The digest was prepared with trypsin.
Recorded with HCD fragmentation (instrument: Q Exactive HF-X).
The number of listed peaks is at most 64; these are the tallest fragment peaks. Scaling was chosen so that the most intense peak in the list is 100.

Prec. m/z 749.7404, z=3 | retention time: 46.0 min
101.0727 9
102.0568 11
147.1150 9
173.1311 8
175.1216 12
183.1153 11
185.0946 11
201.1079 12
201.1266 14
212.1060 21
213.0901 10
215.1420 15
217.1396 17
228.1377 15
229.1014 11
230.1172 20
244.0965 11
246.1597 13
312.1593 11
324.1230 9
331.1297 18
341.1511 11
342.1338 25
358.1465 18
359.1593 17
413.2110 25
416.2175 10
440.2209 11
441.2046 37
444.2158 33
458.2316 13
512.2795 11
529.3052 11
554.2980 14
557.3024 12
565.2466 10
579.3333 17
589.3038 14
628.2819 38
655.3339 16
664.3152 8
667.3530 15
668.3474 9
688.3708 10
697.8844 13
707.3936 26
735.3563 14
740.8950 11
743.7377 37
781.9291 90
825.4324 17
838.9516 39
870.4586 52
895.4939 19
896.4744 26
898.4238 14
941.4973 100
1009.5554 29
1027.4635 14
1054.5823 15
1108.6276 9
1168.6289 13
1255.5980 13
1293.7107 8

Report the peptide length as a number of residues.
22 residues long.

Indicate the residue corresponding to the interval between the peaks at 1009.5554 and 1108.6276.
For a gap of 99.0722, the match is valine (V), with residue mass 99.0684.

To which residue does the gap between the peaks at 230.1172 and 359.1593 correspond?
For a gap of 129.0421, the match is glutamate (E), with residue mass 129.0426.

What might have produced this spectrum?
1) QTEVINPATGQVIAHVANAGEK - 99%

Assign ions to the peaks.
ion	m/z
a1+	101.0727
Imm-E	102.0568
y1+	147.1150
b2-H2O+	212.1060
b2-NH3+	213.0901
int(IN)	228.1377
b2+	230.1172
b3-H2O+	341.1511
b3-NH3+	342.1338
b3+	359.1593
b4-H2O+	440.2209
b4-NH3+	441.2046
b4+	458.2316
int(PATGQV)	554.2980
y6+	589.3038
b6-H2O+	667.3530
y7+	688.3708
y14++	697.8844
p-H2O+++	743.7377
y16++	781.9291
y8+	825.4324
y17++	838.9516
y18++	895.4939
y9+	896.4744
y10+	1009.5554
y11+	1108.6276
y13+	1293.7107
Likely also present: ISENIAYQYAVAR [z=2] - y1+ 175.1216, b2+ 201.1266, y2+ 246.1597, b4+ 444.2158, b5+ 557.3024, y5+ 579.3333, y6+ 707.3936, y7+ 870.4586, y8+ 941.4973, y9+ 1054.5823, y10+ 1168.6289